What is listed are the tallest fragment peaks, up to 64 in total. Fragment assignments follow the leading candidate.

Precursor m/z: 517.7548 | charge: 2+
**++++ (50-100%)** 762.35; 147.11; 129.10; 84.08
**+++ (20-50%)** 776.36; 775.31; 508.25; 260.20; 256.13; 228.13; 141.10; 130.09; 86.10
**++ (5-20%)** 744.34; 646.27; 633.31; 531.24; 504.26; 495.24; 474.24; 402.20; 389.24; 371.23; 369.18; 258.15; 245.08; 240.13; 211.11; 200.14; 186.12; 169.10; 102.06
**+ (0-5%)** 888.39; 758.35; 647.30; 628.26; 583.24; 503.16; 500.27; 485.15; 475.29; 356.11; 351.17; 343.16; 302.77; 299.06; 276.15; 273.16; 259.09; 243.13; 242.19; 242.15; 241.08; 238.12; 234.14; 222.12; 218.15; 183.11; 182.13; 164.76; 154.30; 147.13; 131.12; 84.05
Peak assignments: y1 +K 147.11 | y2 +E 276.15 | y3 +L 389.24 | y4 +D 504.26 | b2 +KA 200.14 | b5 +DDT 531.24 | b6 +D 646.27 | b8 +LE 888.39 | y1-18 129.10 | y1-17 130.09 | y2-18 258.15 | y3-18 371.23 | b2-18 182.13 | b2-17 183.11 | b6-18 628.26 | imm(E-18) 84.05 | imm(K-17) 84.08 | imm(L/I) 86.10 | imm(E) 102.06
Candidate: KADDTDLEK (confidence 0.80); or SEAVGSDEIK (confidence 0.15)
Different peptides fit this precursor.

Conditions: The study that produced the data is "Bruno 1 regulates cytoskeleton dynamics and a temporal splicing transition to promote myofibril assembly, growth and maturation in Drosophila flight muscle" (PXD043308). The sample under study is from Drosophila melanogaster. Digestion of the proteins employed trypsin. The mass spectrometer used was Q Exactive HF, with HCD as the fragmentation method.